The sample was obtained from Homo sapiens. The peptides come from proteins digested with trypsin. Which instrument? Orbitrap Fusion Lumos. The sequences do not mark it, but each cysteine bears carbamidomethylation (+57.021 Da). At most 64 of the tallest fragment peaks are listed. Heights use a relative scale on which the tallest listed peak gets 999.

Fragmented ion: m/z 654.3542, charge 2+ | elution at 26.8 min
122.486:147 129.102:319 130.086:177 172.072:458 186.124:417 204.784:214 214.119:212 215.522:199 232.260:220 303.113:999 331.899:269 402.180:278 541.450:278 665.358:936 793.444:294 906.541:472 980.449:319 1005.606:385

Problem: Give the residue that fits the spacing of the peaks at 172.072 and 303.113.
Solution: The step is 131.041; methionine (M) has residue mass 131.040 and matches it.

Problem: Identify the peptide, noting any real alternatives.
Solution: NGMVLKPHFHK 99%

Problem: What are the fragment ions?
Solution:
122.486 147 none
129.102 319 y(1)-H2O
130.086 177 y(1)-NH3
172.072 458 b(2)
186.124 417 none
204.784 214 none
214.119 212 none
215.522 199 none
232.260 220 none
303.113 999 b(3)
331.899 269 none
402.180 278 b(4)
541.450 278 none
665.358 936 y(5)
793.444 294 y(6)
906.541 472 y(7)
980.449 319 none
1005.606 385 y(8)

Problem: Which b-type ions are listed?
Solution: b2, b3 and b4.